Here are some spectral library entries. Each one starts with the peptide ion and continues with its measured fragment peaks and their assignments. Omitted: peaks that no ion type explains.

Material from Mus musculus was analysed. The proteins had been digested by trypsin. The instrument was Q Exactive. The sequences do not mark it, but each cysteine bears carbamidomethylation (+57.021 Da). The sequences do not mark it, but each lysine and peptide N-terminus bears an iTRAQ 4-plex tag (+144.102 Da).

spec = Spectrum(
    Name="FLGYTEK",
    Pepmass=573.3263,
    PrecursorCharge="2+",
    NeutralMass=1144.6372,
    data=[(120.081,11,"imm F"),(136.076,11,"imm Y"),(145.108,69,"whole tag"),(264.183,24,"a1"),(291.215,100,"y1"),(292.178,61,"b1"),(322.140,4,"int(GYT)"),(377.267,4,"a2"),(402.247,17,"y2-H2O"),(405.261,15,"b2"),(420.258,42,"y2"),(462.283,24,"b3"),(503.295,6,"y3-H2O"),(521.306,66,"y3"),(564.322,4,"parent-H2O 2+"),(597.352,18,"a4"),(625.347,12,"b4"),(684.370,27,"y4"),(708.386,7,"b5-H2O"),(723.378,9,"y5-H2O"),(741.391,97,"y5"),(836.466,7,"y6-H2O"),(854.475,78,"y6")]
)
Chance of being right: 99%

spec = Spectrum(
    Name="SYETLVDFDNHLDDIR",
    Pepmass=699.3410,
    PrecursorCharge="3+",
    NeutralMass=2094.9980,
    data=[(110.071,21,"imm H"),(120.081,14,"imm F"),(136.076,14,"imm Y"),(145.108,5,"whole tag"),(158.092,3,"y1-NH3"),(175.119,24,"y1"),(204.145,4,"a1"),(223.155,3,"int(HL-CO)"),(232.141,9,"b1"),(235.108,4,"int(DF-CO)"),(251.150,3,"int(HL)"),(252.109,5,"int(NH)"),(263.102,3,"int(DF)"),(271.176,6,"y2-NH3"),(288.203,100,"y2"),(293.113,2,"int(YE)"),(344.145,3,"int(LDD)"),(384.703,3,"y6 2+"),(395.204,6,"b2"),(403.230,10,"y3"),(481.203,6,"int(HLDD)"),(496.253,4,"a3"),(518.256,9,"y4"),(524.248,20,"b3"),(597.301,2,"a4"),(607.285,28,"b4-H2O"),(625.295,23,"b4"),(631.341,17,"y5"),(710.384,3,"a5"),(720.369,12,"b5-H2O"),(738.380,17,"b5"),(768.400,7,"y6"),(837.449,6,"b6"),(865.417,3,"y7-NH3"),(882.443,10,"y7"),(952.475,10,"b7"),(997.462,5,"y8"),(1144.539,4,"y9"),(1259.564,7,"y10")]
)
Chance of being right: 99%